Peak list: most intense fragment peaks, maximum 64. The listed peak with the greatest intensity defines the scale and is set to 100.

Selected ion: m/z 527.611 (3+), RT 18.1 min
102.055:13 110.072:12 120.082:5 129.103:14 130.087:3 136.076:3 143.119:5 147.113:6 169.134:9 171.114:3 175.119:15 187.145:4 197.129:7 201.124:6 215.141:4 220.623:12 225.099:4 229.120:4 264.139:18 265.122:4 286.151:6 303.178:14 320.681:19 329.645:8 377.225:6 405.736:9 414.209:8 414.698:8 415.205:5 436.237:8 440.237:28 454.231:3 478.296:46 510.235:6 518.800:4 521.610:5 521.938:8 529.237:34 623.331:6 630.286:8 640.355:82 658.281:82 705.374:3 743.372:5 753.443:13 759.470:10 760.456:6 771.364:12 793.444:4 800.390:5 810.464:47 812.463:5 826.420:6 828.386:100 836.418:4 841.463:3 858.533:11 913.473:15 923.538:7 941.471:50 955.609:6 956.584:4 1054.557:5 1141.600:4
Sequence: no confident match

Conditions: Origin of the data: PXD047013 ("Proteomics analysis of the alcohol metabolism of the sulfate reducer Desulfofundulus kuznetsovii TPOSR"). The origin of the sample is Desulfofundulus sp. TPOSR. Conditions of this sample: strain: TPOSR (DSM 110707); genome: GCF_011393055.1; material: cells; treatment: lactate (20 mM) as electron donor; time: mid-exponential phase. Digestion of the proteins employed trypsin. Instrument = Orbitrap Exploris 480; fragmentation = HCD.